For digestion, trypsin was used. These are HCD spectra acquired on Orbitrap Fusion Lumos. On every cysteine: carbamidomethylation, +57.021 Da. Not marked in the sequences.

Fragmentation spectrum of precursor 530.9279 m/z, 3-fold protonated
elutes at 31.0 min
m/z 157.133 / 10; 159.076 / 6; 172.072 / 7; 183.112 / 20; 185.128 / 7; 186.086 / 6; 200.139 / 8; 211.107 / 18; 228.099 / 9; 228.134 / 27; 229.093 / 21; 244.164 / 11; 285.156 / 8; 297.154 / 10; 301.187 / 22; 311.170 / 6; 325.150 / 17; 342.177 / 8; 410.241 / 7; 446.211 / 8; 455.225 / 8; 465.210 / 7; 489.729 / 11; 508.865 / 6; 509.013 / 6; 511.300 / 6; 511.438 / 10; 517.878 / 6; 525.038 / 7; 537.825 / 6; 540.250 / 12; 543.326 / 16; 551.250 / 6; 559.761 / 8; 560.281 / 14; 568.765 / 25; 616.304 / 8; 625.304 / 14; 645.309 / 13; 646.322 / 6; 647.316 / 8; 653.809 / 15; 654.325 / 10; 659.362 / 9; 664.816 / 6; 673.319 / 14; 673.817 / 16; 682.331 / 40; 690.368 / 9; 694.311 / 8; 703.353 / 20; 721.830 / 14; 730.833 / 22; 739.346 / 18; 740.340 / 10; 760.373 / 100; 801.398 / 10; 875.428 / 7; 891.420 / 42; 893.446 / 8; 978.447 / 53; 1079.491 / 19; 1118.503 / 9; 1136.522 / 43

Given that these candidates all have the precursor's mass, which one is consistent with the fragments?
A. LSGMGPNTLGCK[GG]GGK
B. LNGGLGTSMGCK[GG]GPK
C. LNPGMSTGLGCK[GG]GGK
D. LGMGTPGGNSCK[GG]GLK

Answer: B
Matches among the b and y ions: 2 for A, 20 for B, 3 for C and 2 for D.

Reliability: 0.99
Explained peaks: 760.373 -> y6+ | 978.447 -> y8+ | 1136.522 -> y10+ | 891.420 -> y7+ | 682.331 -> y13++ | 228.134 -> b2+ | 568.765 -> y10++ | 301.187 -> y3+ | 730.833 -> y14-NH3++ | 229.093 -> internal NGG | 703.353 -> y5+ | 1079.491 -> y9+ | 211.107 -> b2-NH3+ | 739.346 -> y14++ | 325.150 -> b4-NH3+ | 673.817 -> y13-NH3++ | 543.326 -> y4+ | 653.809 -> y12++ | 625.304 -> y11++ | 673.319 -> y13-H2O++ | 645.309 -> y12-NH3++ | 540.250 -> y9++ | 244.164 -> y2+ | 489.729 -> y8++ | 1118.503 -> y10-H2O+ | 446.211 -> y7++ | 200.139 -> a2+ | 616.304 -> y11-H2O++ | 559.761 -> y10-H2O++ | 342.177 -> b4+ | 285.156 -> b3+ | 172.072 -> internal NG | 159.076 -> internal GT